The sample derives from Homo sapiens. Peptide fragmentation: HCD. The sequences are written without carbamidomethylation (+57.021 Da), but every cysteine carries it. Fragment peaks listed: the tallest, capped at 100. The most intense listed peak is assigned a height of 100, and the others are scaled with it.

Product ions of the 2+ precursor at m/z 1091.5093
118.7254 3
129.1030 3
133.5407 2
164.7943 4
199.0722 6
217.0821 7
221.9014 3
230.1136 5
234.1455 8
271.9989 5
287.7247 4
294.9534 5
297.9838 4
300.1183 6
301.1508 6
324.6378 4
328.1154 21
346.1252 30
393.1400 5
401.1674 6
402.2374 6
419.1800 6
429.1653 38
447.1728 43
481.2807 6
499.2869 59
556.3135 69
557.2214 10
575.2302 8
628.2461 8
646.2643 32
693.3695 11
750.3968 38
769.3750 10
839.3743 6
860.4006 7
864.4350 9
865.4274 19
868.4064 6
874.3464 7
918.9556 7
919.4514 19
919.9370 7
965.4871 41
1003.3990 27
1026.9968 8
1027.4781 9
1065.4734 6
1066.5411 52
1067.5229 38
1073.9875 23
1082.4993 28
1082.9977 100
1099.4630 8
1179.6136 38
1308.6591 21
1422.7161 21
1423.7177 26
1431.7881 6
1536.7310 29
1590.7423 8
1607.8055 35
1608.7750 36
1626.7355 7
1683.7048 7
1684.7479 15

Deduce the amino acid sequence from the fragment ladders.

At charge 2+, a precursor m/z of 1091.5093 gives a neutral mass of 2181.004 Da.

Here is the y series, read from the C-terminus and starting from water plus a proton (19.018):
y2 234.1455: +215.1277 = maybe K + S; order not shown
y4 402.2374: +168.0919 = maybe A + P; order not shown
y5 499.2869: +97.0495 = P
y6 556.3135: +57.0266 = G
y7 693.3695: +137.0560 = H
y8 750.3968: +57.0273 = G
y9 864.4350: +114.0382 = N
y10 965.4871: +101.0521 = T
y11 1066.5411: +101.0540 = T
y12 1179.6136: +113.0725 = L/I
y13 1308.6591: +129.0455 = E
y14 1422.7161: +114.0570 = N
y16 1607.8055: +185.0894 = maybe A + N, or G + Q; order not shown
MH+ exceeds the last y ion by 574.21, corresponding to a gap that this step does not resolve

b ladder from the N-terminus, baseline proton = 1.007:
b2 217.0821: +216.0748 = maybe D + T, or E + S; order not shown
b3 346.1252: +129.0431 = E
b4 447.1728: +101.0476 = T
b5 575.2302: +128.0574 = Q
b6 646.2643: +71.0341 = A
b8 874.3464: +228.0821 = maybe M + P, or N + N; order not shown
b9 1003.3990: +129.0526 = E
b 1683.7048: +680.3058 = a gap that this step does not resolve

Across the two ladders, b 646.2643 to the complement of y 1422.7161: 114.04 = N

The steps fix <gap 216.0748>ETQANNELTTNGHGP<gap 168.0919><gap 215.1277>, where a mass stands for residues that they leave open. L is written for L/I.

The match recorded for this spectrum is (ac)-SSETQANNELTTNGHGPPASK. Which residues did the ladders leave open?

216.0748: (ac)-SS, 216.075 by calculation
168.0919: PA, 168.090 by calculation
215.1277: SK, 215.127 by calculation
Total: 2180.993 Da calculated, 2181.004 Da from the precursor.

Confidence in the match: secure
Annotation:
  129.1030 y1-H2O
  199.0722 b2-H2O
  217.0821 b2
  230.1136 internal-TQ
  234.1455 y2
  301.1508 internal-TQA
  328.1154 b3-H2O
  346.1252 b3
  402.2374 y4
  419.1800 a4
  429.1653 b4-H2O
  447.1728 b4
  481.2807 y5-H2O
  499.2869 y5
  556.3135 y6
  557.2214 b5-H2O
  575.2302 b5
  628.2461 b6-H2O
  646.2643 b6
  693.3695 y7
  750.3968 y8
  864.4350 y9
  868.4064 y17++
  874.3464 b8
  918.9556 y18++
  965.4871 y10
  1003.3990 b9
  1026.9968 y20++
  1066.5411 y11
  1082.4993 prec-H2O++
  1082.9977 prec-NH3++
  1099.4630 b10-NH3
  1179.6136 y12
  1308.6591 y13
  1422.7161 y14
  1423.7177 y14 M+1
  1536.7310 y15
  1590.7423 y16-NH3
  1607.8055 y16
  1683.7048 b16